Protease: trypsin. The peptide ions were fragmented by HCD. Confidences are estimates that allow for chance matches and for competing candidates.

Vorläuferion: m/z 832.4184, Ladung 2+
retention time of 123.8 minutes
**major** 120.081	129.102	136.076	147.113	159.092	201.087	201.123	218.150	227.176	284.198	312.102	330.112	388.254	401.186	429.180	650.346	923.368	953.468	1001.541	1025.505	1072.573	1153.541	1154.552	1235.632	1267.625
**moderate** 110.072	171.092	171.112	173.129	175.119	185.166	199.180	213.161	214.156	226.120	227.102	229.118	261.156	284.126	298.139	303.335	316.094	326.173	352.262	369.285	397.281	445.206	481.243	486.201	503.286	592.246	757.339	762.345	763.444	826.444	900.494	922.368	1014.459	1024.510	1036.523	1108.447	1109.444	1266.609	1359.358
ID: C(pyrocam)SVVYATHIFDGLAK
Probability: 0.40
Fragment annotation: 147.113 [y1 +K] | 218.150 [y2 +A] | 388.254 [y4 +GL] | 503.286 [y5 +D] | 650.346 [y6 +F] | 763.444 [y7 +I] | 900.494 [y8 +H] | 1001.541 [y9 +T] | 1072.573 [y10 +A] | 1235.632 [y11 +Y] | 330.112 [b3 +C(pyrocam)SV] | 429.180 [b4 +V] | 592.246 [b5 +Y] | 1014.459 [b9] | 129.102 [y1-18] | 201.123 [y2-17] | 312.102 [b3-18] | 401.186 [a4] | 110.072 [imm H] | 120.081 [imm F] | 136.076 [imm Y]